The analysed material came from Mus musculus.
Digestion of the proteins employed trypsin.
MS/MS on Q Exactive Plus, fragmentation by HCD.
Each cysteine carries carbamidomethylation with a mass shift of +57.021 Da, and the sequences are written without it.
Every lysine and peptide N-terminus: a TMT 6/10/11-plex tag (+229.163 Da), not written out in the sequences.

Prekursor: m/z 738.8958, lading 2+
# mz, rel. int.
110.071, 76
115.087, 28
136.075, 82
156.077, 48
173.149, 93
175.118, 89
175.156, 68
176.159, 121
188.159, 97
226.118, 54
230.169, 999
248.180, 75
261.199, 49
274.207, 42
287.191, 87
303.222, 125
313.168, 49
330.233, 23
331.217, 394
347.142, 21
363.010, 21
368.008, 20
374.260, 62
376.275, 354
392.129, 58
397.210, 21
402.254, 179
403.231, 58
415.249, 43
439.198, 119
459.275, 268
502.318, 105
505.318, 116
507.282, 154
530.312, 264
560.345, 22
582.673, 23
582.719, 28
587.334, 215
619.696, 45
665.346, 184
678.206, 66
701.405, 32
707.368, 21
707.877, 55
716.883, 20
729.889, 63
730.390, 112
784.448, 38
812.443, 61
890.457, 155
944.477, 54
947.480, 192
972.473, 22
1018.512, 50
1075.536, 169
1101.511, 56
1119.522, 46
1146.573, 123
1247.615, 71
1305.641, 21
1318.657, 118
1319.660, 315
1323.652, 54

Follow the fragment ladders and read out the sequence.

Precursor m/z = 738.8958, charge = 2+, neutral mass = 1475.777 Da.

y ions, from the C-terminus, starting at water plus a proton (19.018):
y1 376.275: +357.257 = K(+229.16)
y2 505.318: +129.043 = E
y3 665.346: +160.028 = C(+57.02)
y5 890.457: +225.111 = a gap consistent with P + Q
y6 947.480: +57.023 = G
y7 1018.512: +71.032 = A
y8 1075.536: +57.024 = G
y9 1146.573: +71.037 = A
From the final y ion to the full peptide (MH+): 330.21 = T with the terminal +229.16

Reading from the N-terminal end, the b series starts at a proton (1.007):
b1 331.217: +330.210 = T with the terminal +229.16
b2 402.254: +71.037 = A
b3 459.275: +57.021 = G
b4 530.312: +71.037 = A
b5 587.334: +57.022 = G
b7 812.443: +225.109 = a gap consistent with P + Q
b8 972.473: +160.030 = C(+57.02)
b9 1101.511: +129.038 = E
Spacing between the final b ion and MH+ minus water: 357.26 = K(+229.16)

Combined: TAGAG[gap 225.109]CEK. These steps give only the mass of each gap.

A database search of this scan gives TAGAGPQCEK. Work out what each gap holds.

PQ accounts for the 225.109 gap (calc. 225.111).
Peptide mass: 1475.781 Da (calculated).

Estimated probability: 0.99
Ion assignments:
  230.17 cleaved tag
  331.22 b1
  376.28 y1
  459.28 b3
  530.31 b4
  587.33 b5
  947.48 y6
  665.35 y3
  402.25 b2
  1075.54 y8
  890.46 y5
  303.22 a1
  1146.57 y9
  505.32 y2
  502.32 a4
  729.89 precursor-H2O^2+
  374.26 a2
  812.44 b7
  1101.51 b9
  226.12 internal PQ
  944.48 a8
  1018.51 y7
  784.45 a7
  972.47 b8